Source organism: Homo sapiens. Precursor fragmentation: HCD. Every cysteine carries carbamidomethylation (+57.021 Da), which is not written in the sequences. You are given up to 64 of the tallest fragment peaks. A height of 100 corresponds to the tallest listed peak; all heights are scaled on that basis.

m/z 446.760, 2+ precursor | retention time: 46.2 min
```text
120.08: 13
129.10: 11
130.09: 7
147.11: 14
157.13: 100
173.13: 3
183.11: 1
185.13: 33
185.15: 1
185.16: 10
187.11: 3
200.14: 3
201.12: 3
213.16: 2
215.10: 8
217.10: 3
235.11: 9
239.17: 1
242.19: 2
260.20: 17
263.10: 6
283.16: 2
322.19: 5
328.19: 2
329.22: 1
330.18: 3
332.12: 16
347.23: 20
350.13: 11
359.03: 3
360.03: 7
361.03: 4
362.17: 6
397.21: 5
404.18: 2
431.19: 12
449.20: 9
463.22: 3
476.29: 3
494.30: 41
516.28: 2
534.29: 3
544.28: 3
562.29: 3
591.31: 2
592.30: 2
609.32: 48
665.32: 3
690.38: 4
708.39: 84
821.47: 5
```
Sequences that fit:
1. ALVDFSLK (prob. 99%)
PTMs: none
Formula: C42H69N9O12
Calculated monoisotopic mass: 891.5066 Da
Explained intensity: 89%
Source protein: Plasma protease C1 inhibitor (SERPING1, P05155)
Location: 145-152
Residues whose order the peaks leave open: none
Fragment assignments:
F immonium 120.08
y1-H2O 129.10
y1-NH3 130.09
y1 147.11
a2 157.13
int. SL-CO 173.13
int. SL-H2O 183.11
b2 185.13
int. LV-CO 185.16
int. VD-CO 187.11
int. SL 201.12
int. LV 213.16
int. VD 215.10
int. FS-H2O 217.10
int. FS 235.11
y2-H2O 242.19
y2 260.20
int. DF 263.10
int. LVD 328.19
y3-H2O 329.22
int. DFS-H2O 332.12
y3 347.23
int. DFS 350.13
int. VDF 362.17
int. VDFS 449.20
int. DFSL 463.22
y4-H2O 476.29
y4 494.30
y5-H2O 591.31
y5-NH3 592.30
y5 609.32
y6-H2O 690.38
y6 708.39
y7 821.47